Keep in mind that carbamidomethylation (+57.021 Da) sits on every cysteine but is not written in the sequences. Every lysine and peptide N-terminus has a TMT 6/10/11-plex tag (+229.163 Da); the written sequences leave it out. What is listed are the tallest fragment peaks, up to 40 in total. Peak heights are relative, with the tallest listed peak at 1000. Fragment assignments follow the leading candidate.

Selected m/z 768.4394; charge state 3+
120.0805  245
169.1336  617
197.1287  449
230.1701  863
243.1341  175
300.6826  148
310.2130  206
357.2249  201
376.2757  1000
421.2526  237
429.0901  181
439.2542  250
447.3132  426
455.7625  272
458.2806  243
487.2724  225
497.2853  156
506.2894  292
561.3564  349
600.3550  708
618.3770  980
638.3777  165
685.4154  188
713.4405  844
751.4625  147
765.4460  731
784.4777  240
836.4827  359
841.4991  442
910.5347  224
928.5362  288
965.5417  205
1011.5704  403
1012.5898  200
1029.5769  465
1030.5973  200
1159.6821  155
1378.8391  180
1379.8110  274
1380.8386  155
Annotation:
| m/z | ion |
|---|---|
| 120.0805 | immonium F |
| 169.1336 | int. PV-CO |
| 197.1287 | int. PV |
| 230.1701 | cleaved tag |
| 243.1341 | int. LE |
| 310.2130 | int. PVL |
| 376.2757 | y1 |
| 439.2542 | int. PVLE |
| 447.3132 | y2 |
| 487.2724 | b2 |
| 561.3564 | y3 |
| 600.3550 | b3 |
| 618.3770 | y4 |
| 713.4405 | b4 |
| 765.4460 | y5 |
| 836.4827 | y6 |
| 841.4991 | b5 |
| 928.5362 | b6 |
| 1011.5704 | b7-H2O |
| 1029.5769 | b7 |
Proposed sequence: EQLLQSTPVLEAFGNAK
Confidence: 99%
Mods: only the fixed ones | Mass error: +1.1 ppm | Backbone bonds with an ion: 12 of 16 | From protein: Unconventional myosin-Ib (Myo1b, Q05096) | Location: 140-156 | Taxon: Rattus norvegicus | Neutral mass: 2302.296 Da | Order taken from the database: E1-Q2, P8-E11

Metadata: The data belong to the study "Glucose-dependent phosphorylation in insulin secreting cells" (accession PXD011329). The material is from Rattus norvegicus. Experimental condition: strain: INS-1E; material: cell lysate; medium: Krebs-Ringer bicarbonate HEPES buffer; multiplexed conditions: high glucose 16.7 mM and low glucose 2.5 mM at 5, 30 and 60 min. The sample was digested using trypsin. Spectrometer: LTQ Orbitrap Elite.